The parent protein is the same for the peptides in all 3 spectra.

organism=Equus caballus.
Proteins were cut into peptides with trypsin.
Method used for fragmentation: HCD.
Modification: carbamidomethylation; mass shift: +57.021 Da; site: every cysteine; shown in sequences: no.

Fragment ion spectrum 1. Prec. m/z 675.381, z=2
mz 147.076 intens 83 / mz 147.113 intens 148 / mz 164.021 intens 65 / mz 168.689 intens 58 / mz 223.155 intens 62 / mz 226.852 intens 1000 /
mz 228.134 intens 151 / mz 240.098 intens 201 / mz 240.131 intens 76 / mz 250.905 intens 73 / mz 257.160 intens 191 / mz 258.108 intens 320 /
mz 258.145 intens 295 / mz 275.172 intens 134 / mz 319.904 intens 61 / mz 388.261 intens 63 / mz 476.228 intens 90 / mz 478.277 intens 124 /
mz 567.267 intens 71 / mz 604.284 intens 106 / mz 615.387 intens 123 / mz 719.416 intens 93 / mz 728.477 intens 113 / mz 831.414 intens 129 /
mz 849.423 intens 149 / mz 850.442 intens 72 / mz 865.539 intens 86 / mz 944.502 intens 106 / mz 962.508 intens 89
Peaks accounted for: 147.113 [y1+ +K], 275.172 [y2+ +Q], 388.261 [y3+ +L], 615.387 [y5+ +NL], 728.477 [y6+ +I], 865.539 [y7+ +H], 258.108 [b2+ +EQ], 849.423 [b7+], 962.508 [b8+ +L], 257.160 [y2-H2O+], 258.145 [y2-NH3+], 240.098 [b2-H2O+], 604.284 [b5-H2O+], 831.414 [b7-H2O+], 944.502 [b8-H2O+], 228.134 [int QV], 478.277 [int VQHI]
Peptide: EQVQHINLLQK
Assignment confidence: 99%

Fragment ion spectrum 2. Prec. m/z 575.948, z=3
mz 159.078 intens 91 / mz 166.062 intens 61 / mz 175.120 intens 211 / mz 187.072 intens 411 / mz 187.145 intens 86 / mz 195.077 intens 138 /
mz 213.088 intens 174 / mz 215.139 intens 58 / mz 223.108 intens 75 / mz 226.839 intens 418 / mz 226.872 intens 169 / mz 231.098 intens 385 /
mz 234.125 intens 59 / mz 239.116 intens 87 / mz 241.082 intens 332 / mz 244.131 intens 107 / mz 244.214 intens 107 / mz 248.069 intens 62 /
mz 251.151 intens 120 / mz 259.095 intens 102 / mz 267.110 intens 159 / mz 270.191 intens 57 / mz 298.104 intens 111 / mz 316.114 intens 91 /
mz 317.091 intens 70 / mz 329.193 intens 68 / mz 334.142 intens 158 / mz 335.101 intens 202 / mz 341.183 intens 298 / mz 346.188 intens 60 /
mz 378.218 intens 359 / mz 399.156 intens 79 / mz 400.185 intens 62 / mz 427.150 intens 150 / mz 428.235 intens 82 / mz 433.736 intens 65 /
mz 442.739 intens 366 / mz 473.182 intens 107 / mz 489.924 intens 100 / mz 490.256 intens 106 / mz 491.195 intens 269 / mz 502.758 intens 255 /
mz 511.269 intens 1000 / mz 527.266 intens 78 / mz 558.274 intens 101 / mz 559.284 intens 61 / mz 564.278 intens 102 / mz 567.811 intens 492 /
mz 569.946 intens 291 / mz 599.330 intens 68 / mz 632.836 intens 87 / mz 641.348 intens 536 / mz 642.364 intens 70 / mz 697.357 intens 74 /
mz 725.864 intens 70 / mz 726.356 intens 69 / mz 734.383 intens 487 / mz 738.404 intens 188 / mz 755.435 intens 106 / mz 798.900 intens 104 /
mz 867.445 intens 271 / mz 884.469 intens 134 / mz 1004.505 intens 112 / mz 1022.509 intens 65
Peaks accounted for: 175.120 [y1+ +R], 329.193 [y3+ +GP], 755.435 [y8+], 378.218 [y8++], 884.469 [y9+ +E], 442.739 [y9++], 511.269 [y10++ +H], 567.811 [y11++ +L], 641.348 [y12++ +F], 734.383 [y14++ +GE], 489.924 [y14+++], 798.900 [y15++ +E], 259.095 [b2+ +EE], 316.114 [b3+ +G], 738.404 [y8-NH3+], 867.445 [y9-NH3+], 433.736 [y9-H2O++], 1004.505 [y10-NH3+], 502.758 [y10-NH3++], 632.836 [y12-NH3++], 697.357 [y13-NH3++], 725.864 [y14-NH3++], 241.082 [b2-H2O+], 298.104 [b3-H2O+], 427.150 [b4-H2O+], 231.098 [a2+], 569.946 [prec-H2O+++], 159.078 [int EG-CO], 187.072 [int EG], 239.116 [int HE-CO], 251.151 [int LH], 267.110 [int HE], 334.142 [int GEF], 527.266 [int EFLH], 490.256 [y14+++ M+1]
Peptide: EEGEFLHEGGGVRGPR
Assignment confidence: 99%

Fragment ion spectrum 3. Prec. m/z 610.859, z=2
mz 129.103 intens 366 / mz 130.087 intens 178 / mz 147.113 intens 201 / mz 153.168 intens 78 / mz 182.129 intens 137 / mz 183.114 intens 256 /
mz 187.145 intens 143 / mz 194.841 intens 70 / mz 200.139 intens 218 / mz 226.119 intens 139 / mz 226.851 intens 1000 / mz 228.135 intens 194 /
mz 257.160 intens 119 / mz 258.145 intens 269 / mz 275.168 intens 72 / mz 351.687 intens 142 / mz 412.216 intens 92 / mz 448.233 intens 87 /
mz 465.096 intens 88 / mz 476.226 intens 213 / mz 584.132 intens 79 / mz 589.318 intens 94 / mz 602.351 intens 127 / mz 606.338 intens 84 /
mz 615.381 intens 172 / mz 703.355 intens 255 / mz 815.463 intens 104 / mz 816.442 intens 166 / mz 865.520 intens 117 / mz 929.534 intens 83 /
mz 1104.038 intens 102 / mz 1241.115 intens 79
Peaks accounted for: 147.113 [y1+ +K], 275.168 [y2+ +Q], 615.381 [y5+ +NLL], 865.520 [y7+ +HI], 228.135 [b2+ +QV], 606.338 [b5+ +QHI], 129.103 [y1-H2O+], 130.087 [y1-NH3+], 257.160 [y2-H2O+], 258.145 [y2-NH3+], 476.226 [b4-NH3+], 589.318 [b5-NH3+], 703.355 [b6-NH3+], 351.687 [b6-H2O++], 815.463 [b7-H2O+], 816.442 [b7-NH3+], 929.534 [b8-NH3+], 200.139 [a2+], 602.351 [prec-NH3++]
Peptide: QVQHINLLQK
Assignment confidence: 99%

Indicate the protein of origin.
Fibrinogen alpha chain (FGA, A0A3Q2HTG2).

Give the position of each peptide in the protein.
EEGEFLHEGGGVRGPR (20-35), EQVQHINLLQK (144-154), QVQHINLLQK (145-154).

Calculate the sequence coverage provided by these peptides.
In residues: 27 of 733, or 4%.